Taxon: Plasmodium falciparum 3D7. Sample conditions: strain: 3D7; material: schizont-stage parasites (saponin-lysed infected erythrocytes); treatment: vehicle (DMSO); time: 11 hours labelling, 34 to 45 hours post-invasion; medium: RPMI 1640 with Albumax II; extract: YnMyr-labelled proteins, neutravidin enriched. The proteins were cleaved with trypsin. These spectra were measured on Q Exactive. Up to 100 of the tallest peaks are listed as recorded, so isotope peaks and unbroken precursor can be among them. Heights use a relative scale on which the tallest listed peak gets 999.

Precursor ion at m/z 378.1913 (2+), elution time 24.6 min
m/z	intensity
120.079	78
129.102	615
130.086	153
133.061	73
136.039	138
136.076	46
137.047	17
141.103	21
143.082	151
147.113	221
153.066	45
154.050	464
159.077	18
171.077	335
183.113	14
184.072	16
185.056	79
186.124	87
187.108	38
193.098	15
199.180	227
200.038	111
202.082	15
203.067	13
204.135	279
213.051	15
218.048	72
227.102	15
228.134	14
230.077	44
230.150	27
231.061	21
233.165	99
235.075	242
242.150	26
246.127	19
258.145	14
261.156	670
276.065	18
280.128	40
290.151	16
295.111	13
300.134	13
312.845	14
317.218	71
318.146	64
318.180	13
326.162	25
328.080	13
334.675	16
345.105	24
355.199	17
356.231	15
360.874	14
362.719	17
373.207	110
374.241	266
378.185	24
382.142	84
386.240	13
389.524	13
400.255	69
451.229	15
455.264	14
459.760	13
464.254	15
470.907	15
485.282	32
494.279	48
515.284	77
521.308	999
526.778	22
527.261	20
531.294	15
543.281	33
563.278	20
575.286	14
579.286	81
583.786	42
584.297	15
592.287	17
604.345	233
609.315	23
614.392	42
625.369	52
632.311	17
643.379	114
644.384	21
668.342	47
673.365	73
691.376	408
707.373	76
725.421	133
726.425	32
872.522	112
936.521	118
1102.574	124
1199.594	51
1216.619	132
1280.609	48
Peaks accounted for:
| m/z | ion |
|---|---|
| 147.113 | y1 +K |
| 204.135 | y2 +G |
| 261.156 | y3 +G |
| 374.241 | y4 +L |
| 521.308 | y5 +F |
| 668.342 | y6 +M(+15.99) |
| 334.675 | y6(2+) |
| 235.075 | b2 +SM(+15.99) |
| 382.142 | b3 +F |
| 129.102 | y1-H2O |
| 130.086 | y1-NH3 |
| 186.124 | y2-H2O |
| 187.108 | y2-NH3 |
| 356.231 | y4-H2O |
| 604.345 | y6-CH4SO |
| 326.162 | y6-NH3(2+) |
| 171.077 | b2-CH4SO |
| 318.146 | b3-CH4SO |
| 228.134 | internal-LGG |
| 318.180 | internal-FLG |
| 120.079 | immonium F |
Call: SM(+15.99)FLGGK
Reliability: 0.99
Molecular formula: C33H54N8O10S
Mass error: -0.4 ppm
Bonds covered: 6 of 6
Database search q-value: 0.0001
Protein: Uncharacterized protein (PF3D7_1434400, Q8ILC0)
Protein's organism: Plasmodium falciparum
Precursor neutral mass: 754.368 Da
Order not fixed by the main ion series: none
Likely also present: LINDDTKKDM(+15.99)LGK (4+, m/z 377.45): y3 317.218, y4 464.254, y6 707.373, y8 936.521, y11 1280.609